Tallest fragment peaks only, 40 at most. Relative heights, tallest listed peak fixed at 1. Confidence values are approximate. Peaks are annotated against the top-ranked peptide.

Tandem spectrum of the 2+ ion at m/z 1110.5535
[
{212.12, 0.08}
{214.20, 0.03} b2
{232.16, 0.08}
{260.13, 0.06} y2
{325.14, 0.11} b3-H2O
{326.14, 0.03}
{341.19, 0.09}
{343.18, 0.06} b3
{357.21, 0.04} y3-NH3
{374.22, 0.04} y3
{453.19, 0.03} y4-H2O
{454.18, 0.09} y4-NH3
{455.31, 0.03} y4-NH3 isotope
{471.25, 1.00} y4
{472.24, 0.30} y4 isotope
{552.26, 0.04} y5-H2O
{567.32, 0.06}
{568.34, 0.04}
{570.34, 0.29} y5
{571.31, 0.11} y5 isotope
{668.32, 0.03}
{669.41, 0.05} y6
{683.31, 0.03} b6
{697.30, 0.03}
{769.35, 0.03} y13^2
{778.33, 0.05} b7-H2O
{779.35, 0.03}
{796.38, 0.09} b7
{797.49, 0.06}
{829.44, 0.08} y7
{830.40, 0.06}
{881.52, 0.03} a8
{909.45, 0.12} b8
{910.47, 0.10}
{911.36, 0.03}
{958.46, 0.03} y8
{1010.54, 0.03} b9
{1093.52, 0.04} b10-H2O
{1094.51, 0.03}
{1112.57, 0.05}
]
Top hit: VNEPDKLITTC[+47.9847]EC[+57.0215]VVPNLK
Posterior probability: 90%
Modified residues: trioxidation on C11 and carbamidomethylation on C13
Molecular formula: C93H158N24O34S2
Mass error: +5.0 ppm
From protein: Titin (TTN, Q8WZ42)
Residues: 16681-16699
Organism: Homo sapiens

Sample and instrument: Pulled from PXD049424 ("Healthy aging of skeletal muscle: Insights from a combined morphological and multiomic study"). The sample was sourced from Homo sapiens. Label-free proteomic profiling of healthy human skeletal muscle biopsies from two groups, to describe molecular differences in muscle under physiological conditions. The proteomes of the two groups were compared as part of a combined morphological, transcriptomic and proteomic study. Proteins were digested with trypsin. Spectra from Orbitrap Fusion Lumos, fragmentation method HCD. Fragment masses are of low resolution, good to about 0.5 m/z.